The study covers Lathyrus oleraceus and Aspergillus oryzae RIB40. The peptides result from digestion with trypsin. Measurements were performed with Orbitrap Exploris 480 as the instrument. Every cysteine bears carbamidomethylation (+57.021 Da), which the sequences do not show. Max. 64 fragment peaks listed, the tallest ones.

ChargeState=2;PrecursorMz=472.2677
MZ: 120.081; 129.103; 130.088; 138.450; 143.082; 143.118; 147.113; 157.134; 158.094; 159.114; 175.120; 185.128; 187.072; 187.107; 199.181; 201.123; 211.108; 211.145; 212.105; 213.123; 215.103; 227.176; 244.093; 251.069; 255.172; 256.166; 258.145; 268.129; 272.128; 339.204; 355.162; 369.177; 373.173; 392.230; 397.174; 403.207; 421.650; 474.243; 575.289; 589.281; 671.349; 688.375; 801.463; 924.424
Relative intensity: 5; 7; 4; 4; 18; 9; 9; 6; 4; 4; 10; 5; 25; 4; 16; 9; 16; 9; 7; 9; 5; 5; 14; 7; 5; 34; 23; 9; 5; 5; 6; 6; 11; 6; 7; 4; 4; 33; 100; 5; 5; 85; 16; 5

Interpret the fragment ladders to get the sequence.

The neutral mass is 942.521 Da for the 2+ precursor at m/z 472.2677.

Stepping through the y ions from the C-terminus, beginning from water plus a proton (19.018):
y1 175.120: +156.102 = R
y3 403.207: +228.087 = a gap, perhaps M + P, or N + N
y4 474.243: +71.036 = A
y5 575.289: +101.046 = T
y6 688.375: +113.086 = L/I
y7 801.463: +113.088 = L/I
Remaining mass between the last y ion and MH+: 142.07 = maybe A + A

The b ladder begins at 1.007 (a proton) and is read from the N-terminus:
b2 143.082: +142.075 = maybe A + A
b3 256.166: +113.084 = L/I

The steps fix <gap 142.075>LLTA<gap 228.087>R, where a mass stands for residues that they leave open. L is written for L/I.

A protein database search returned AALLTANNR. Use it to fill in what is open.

142.075: AA, 142.074 by calculation
228.087: NN, 228.086 by calculation
The whole peptide comes to 942.525 Da, against 942.521 measured.

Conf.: confident
Fragment annotation:
  143.082 b2
  157.134 int(AL-CO)
  158.094 y1-NH3
  175.120 y1
  185.128 int(AL)
  199.181 int(LL-CO)
  227.176 int(LL)
  256.166 b3
  392.230 y7-H2O++
  403.207 y3
  474.243 y4
  575.289 y5
  671.349 y6-NH3
  688.375 y6
  801.463 y7